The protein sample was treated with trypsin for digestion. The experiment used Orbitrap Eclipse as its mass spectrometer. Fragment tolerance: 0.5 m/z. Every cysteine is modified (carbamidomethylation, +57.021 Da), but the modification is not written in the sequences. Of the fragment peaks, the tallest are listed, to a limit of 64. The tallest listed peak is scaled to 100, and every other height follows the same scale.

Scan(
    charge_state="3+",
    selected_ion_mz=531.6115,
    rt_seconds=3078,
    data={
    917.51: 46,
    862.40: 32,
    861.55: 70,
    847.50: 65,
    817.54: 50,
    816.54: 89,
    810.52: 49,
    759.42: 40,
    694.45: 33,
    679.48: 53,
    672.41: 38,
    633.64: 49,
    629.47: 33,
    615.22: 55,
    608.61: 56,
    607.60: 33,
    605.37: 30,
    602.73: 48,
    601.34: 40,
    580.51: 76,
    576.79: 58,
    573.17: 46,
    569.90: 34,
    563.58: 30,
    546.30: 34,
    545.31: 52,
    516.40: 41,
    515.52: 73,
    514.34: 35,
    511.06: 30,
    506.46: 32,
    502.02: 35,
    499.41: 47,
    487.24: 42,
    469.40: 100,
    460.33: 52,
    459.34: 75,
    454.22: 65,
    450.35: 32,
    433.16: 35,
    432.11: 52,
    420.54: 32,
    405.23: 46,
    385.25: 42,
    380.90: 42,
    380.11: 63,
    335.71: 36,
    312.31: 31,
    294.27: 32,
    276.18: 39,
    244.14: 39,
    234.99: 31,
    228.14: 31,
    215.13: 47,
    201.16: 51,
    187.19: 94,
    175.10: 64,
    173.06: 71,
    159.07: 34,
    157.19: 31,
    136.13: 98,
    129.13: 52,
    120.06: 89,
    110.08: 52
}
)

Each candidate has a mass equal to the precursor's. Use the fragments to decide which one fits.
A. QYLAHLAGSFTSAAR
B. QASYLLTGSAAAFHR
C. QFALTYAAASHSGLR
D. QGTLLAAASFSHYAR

QASYLLTGSAAAFHR, choice B.

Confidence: 99%
Peak labels:
110.08 → imm H
120.06 → imm F
136.13 → imm Y
175.10 → y1+
312.31 → y2+
450.35 → b4+
459.34 → y3+
601.34 → y5+
672.41 → y6+
759.42 → y7+
816.54 → y8+
817.54 → y8+ M+1
917.51 → y9+